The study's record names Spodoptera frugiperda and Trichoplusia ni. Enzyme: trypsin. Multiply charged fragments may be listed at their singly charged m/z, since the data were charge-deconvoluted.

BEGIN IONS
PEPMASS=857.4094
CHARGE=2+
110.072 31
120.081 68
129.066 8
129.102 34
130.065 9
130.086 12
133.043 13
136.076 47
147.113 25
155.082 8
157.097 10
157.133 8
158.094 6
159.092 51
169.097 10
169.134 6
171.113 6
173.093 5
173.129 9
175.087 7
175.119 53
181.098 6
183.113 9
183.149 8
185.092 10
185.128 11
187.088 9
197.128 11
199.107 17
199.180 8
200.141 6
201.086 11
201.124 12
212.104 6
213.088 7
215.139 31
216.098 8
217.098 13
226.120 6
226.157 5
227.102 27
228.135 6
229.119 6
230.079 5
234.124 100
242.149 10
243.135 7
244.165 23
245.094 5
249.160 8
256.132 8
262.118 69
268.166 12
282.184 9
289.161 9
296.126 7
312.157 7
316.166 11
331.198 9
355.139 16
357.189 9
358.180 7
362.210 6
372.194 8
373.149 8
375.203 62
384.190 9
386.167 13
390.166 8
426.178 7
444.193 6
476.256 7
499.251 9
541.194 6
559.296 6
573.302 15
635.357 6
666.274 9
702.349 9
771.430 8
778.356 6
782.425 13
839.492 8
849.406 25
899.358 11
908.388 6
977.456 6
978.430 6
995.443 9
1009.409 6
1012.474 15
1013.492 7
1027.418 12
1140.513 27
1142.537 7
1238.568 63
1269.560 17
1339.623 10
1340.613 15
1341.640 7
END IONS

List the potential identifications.
NFLTPEYFENQSPK (0.99)

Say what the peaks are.
y1 = 147.113, y2 = 244.165, y3 = 331.198, y7 = 849.406, y10 = 1238.568, y11 = 1339.623, b2 = 262.118, b3 = 375.203, b4 = 476.256, b5 = 573.302, b6 = 702.349, b8 = 1012.474, y1-H2O = 129.102, y1-NH3 = 130.086, y2-H2O = 226.157, b2-NH3 = 245.094, b3-H2O = 357.189, b3-NH3 = 358.180, b8-NH3 = 995.443, a2 = 234.124, internal-SP-CO = 157.097, internal-TP-CO = 171.113, internal-TP-H2O = 181.098, internal-SP = 185.092, internal-LT-H2O = 197.128, internal-TP = 199.107, internal-LT = 215.139, internal-QS = 216.098, internal-PE = 227.102, internal-FLT = 362.210, internal-PEY = 390.166, internal-PEYFE = 666.274, imm. F = 120.081, imm. Y = 136.076

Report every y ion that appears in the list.
y1, y2, y3, y7, y10 and y11.

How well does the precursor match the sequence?
With a calculated m/z of 857.4096, the error comes to -0.2 ppm.

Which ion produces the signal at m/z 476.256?
m/z 476.256 represents b4, namely the first 4 residues (NFLT), charge 1+.

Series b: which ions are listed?
b2, b3, b4, b5, b6 and b8.